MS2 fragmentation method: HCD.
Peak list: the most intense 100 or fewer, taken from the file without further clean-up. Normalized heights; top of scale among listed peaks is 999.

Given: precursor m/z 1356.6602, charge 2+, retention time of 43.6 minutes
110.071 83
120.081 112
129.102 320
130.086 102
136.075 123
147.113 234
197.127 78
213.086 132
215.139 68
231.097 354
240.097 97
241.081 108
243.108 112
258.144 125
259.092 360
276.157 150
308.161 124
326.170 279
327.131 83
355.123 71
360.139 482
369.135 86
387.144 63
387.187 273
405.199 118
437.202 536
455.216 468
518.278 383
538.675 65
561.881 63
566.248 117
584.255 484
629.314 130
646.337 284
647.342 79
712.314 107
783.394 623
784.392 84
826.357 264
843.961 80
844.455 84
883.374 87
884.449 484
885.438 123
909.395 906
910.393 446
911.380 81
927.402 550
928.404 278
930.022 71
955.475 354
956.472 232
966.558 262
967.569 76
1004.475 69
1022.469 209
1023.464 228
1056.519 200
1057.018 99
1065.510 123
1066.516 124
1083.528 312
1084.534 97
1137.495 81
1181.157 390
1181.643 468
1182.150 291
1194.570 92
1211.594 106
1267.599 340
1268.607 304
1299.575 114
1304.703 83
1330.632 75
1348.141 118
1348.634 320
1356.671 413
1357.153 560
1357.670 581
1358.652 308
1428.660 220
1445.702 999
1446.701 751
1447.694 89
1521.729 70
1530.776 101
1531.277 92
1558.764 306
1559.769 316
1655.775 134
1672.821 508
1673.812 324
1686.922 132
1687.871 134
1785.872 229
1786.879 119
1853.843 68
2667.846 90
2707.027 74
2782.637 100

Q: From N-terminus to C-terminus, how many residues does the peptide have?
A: 23 amino acid residues.

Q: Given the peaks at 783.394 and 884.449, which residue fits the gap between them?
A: The peaks are 101.055 apart, matching threonine (T) with residue mass 101.048.

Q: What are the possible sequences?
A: {"(-17.03)-QLTEEQNTLNISFQQATHQLEEK": 0.99}

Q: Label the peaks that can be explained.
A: 147.113 -> y1 | 276.157 -> y2 | 405.199 -> y3 | 518.278 -> y4 | 646.337 -> y5 | 783.394 -> y6 | 884.449 -> y7 | 955.475 -> y8 | 1083.528 -> y9 | 1211.594 -> y10 | 1358.652 -> y11 | 1445.702 -> y12 | 1558.764 -> y13 | 1672.821 -> y14 | 1785.872 -> y15 | 326.170 -> b3 | 455.216 -> b4 | 584.255 -> b5 | 712.314 -> b6 | 826.357 -> b7 | 927.402 -> b8 | 1267.599 -> b11 | 129.102 -> y1-H2O | 130.086 -> y1-NH3 | 258.144 -> y2-H2O | 387.187 -> y3-H2O | 629.314 -> y5-NH3 | 1065.510 -> y9-H2O | 1066.516 -> y9-NH3 | 1194.570 -> y10-NH3 | 1428.660 -> y12-NH3 | 1655.775 -> y14-NH3 | 1056.519 -> y18-NH3²⁺ | 308.161 -> b3-H2O | 437.202 -> b4-H2O | 566.248 -> b5-H2O | 909.395 -> b8-H2O | 1022.469 -> b9-H2O | 1023.464 -> b9-NH3 | 1137.495 -> b10-NH3 | 197.127 -> a2 | 1348.141 -> prec-NH3²⁺ | 213.086 -> internal TE-H2O | 215.139 -> internal LT | 231.097 -> internal TE | 241.081 -> internal EE-H2O | 243.108 -> internal QN | 259.092 -> internal EE | 360.139 -> internal TEE | 110.071 -> imm(H) | 120.081 -> imm(F) | 647.342 -> y5 M+1 | 784.392 -> y6 M+1 | 910.393 -> b8-H2O M+1 | 928.404 -> b8 M+1 | 956.472 -> y8 M+1 | 1057.018 -> y18-NH3²⁺ M+1 | 1084.534 -> y9 M+1 | 1268.607 -> b11 M+1 | 1348.634 -> prec-NH3²⁺ M+1 | 1446.701 -> y12 M+1 | 1447.694 -> y12 M+2 | 1559.769 -> y13 M+1 | 1673.812 -> y14 M+1 | 1786.879 -> y15 M+1

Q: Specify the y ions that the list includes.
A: y1, y2, y3, y4, y5, y6, y7, y8, y9, y10, y11, y12, y13, y14 and y15.

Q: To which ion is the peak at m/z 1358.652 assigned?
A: At m/z 1358.652 the ion is y11, which denotes the last 11 residues (FQQATHQLEEK), charge 1+.